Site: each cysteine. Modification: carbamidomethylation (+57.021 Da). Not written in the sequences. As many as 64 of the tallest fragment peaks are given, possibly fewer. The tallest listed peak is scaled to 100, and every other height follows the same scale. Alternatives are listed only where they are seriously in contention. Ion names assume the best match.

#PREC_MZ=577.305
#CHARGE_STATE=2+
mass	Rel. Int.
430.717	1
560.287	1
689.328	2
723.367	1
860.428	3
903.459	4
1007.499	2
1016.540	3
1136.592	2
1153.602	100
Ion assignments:
430.717 b6++
560.287 y4+
689.328 y5+
723.367 b5+
860.428 b6+
903.459 y6+
1007.499 b7+
1016.540 y7+
1153.602 precursor+
Proposed sequence: HLK[hydroxyisobutyryl]EEHFK (0.40)
Measured neutral mass: 1152.595 Da

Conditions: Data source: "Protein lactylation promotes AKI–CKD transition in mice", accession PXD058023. This sample is of Mus musculus origin. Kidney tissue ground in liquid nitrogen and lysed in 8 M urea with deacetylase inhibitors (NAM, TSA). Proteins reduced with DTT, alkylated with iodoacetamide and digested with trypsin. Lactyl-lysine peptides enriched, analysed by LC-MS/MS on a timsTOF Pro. Sample details: material: kidney. Protease used: trypsin. Acquisition instrument: timsTOF Pro. The software merged each recognised isotope cluster into one peak at charge 1.